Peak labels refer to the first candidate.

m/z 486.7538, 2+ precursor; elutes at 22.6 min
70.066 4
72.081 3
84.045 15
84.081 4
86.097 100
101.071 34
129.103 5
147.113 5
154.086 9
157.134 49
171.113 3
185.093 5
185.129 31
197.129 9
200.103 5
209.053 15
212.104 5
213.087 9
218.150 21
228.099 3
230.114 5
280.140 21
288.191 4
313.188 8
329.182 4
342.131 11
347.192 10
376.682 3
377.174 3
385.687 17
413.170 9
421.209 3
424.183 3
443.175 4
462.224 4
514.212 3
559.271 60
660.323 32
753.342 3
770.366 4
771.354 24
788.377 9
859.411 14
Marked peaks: 70.07 [imm P]; 84.05 [imm E-H2O]; 84.08 [imm K-NH3]; 86.10 [imm L/I]; 101.07 [imm Q]; 129.10 [y1-H2O]; 147.11 [y1]; 157.13 [a2]; 185.09 [internal PD-CO]; 185.13 [b2]; 200.10 [internal AQ]; 212.10 [internal QT-H2O]; 213.09 [internal PD]; 218.15 [y2]; 230.11 [internal QT]; 280.14 [y5++]; 313.19 [b3]; 329.18 [y3-H2O]; 342.13 [internal PDE]; 347.19 [y3]; 385.69 [y7-H2O++]; 413.17 [internal PDEA]; 421.21 [y8-H2O++]; 443.18 [internal TPDE]; 462.22 [y4]; 559.27 [y5]; 660.32 [y6]; 770.37 [y7-H2O]; 771.35 [y7-NH3]; 788.38 [y7]; 859.41 [y8]
Sequences that fit:
1) LAQTPDEAK (confidence 0.99)
Formula: C41H69N11O16; Error: +0.7 ppm; Bonds covered: 8 of 8; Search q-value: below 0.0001; Protein: Succinate--CoA ligase [ADP-forming] subunit beta (sucC, A0A9R0NRH5); Position in protein: 61-69; Taxon: Amycolatopsis mediterranei; Precursor neutral mass: 971.493 Da

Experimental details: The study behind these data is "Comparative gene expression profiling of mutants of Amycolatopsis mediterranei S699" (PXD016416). This one is from Amycolatopsis mediterranei S699. Sample details: material: cells. Peptides were produced with trypsin as the protease. The peptides were measured on Q Exactive.